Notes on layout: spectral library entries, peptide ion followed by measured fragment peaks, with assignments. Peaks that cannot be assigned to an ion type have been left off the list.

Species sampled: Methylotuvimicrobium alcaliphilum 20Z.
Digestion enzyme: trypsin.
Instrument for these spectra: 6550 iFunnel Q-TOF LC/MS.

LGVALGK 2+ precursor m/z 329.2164
[72.081]=24 <imm(V)>
[86.096]=100 <imm(L/I)>
[129.102]=7 <y1-18>
[143.118]=12 <a2>
[171.114]=21 <b2>
[204.133]=5 <y2>
[244.167]=4 <y5^2>
[317.215]=11 <y3>
[341.217]=9 <b4>
[388.253]=18 <y4>
[487.321]=21 <y5>
[544.344]=36 <y6>
Confidence: very strong

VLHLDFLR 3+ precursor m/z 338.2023
[72.080]=100 <imm(V)>
[86.095]=9 <imm(L/I)>
[110.069]=4 <imm(H)>
[120.080]=6 <imm(F)>
[175.117]=5 <y1>
[185.164]=6 <a2>
[218.137]=3 <y3^2>
[223.153]=6 <b4-18^2>
[251.147]=7 <internal-LH>
[275.648]=5 <y4^2>
[288.203]=17 <y2>
[289.671]=6 <b5^2>
[305.176]=3 <y7^3>
[332.532]=5 <p-17^3>
[350.213]=7 <b3>
[364.233]=2 <internal-LHL>
[400.724]=21 <y6^2>
[435.267]=8 <y3>
[457.269]=55 <y7^2>
[550.294]=11 <y4>
[645.372]=2 <y5-18>
[663.382]=24 <y5>
Confidence: very strong